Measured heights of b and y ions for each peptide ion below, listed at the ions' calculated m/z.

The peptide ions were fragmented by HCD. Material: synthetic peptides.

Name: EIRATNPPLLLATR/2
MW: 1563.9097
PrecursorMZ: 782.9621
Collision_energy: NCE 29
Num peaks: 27
175.119 12 y1
276.167 2 y2
347.204 2 y3
391.711 2 b7++
399.235 9 b3
440.238 3 b8++
440.784 2 y8++
460.288 2 y4
470.272 1 b4
496.780 4 b9++
553.322 5 b10++
571.320 1 b5
573.372 1 y5
609.864 3 b11++
645.382 2 b12++
661.899 4 y12++
685.363 9 b6
718.441 100 y13++
880.561 21 y8
992.552 4 b9
994.604 4 y9
1095.652 4 y10
1105.636 5 b10
1166.689 10 y11
1218.720 3 b11
1289.758 2 b12
1390.805 4 b13

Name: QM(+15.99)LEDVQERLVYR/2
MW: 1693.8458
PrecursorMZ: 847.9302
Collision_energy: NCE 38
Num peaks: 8
175.119 76 y1
276.101 5 b2
338.182 8 y2
437.251 8 y3
531.806 100 y8++
550.335 18 y4
589.320 33 y9++
710.383 19 y11++

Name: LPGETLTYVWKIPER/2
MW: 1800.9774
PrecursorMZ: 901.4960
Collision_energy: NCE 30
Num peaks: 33
175.119 12 y1
211.144 6 b2
268.166 4 b3
304.162 1 y2
397.208 13 b4
401.214 57 y3
498.256 14 b5
514.298 21 y4
545.806 1 y8++
596.330 2 y9++
611.340 6 b6
642.393 15 y5
652.872 2 y10++
703.396 7 y11++
712.388 3 b7
767.917 4 y12++
796.428 11 y13++
828.473 37 y6
844.954 100 y14++
875.451 4 b8
927.541 24 y7
974.519 8 b9
1090.604 28 y8
1160.599 2 b10
1191.652 36 y9
1288.694 8 b11
1304.736 16 y10
1401.778 10 b12
1405.784 16 y11
1534.826 3 y12
1591.848 15 y13
1627.873 1 b14
1688.901 2 y14

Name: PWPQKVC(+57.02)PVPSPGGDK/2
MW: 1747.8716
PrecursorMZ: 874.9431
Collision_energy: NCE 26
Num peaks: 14
284.139 21 b2
473.235 8 y5
657.320 20 y7
733.377 100 y14++
736.414 6 b6
801.890 3 b15++
826.417 10 y15++
853.441 9 y9
896.445 5 b7
1013.472 10 y10
1092.566 10 b9
1112.541 9 y11
1240.635 3 y12
1465.747 13 y14

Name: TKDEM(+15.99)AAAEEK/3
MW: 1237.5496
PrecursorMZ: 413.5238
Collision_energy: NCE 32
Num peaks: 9
147.113 100 y1
276.155 27 y2
311.131 17 b5++
405.198 18 y3
474.219 18 b4
476.235 94 y4
547.272 52 y5
618.309 23 y6
621.255 19 b5

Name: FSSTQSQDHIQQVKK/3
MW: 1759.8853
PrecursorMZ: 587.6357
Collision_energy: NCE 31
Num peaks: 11
147.113 9 y1
235.108 27 b2
275.208 6 y2
374.276 4 y3
605.831 16 y10++
630.393 6 y5
669.860 11 y11++
720.384 22 y12++
763.900 100 y13++
807.416 70 y14++
1210.654 4 y10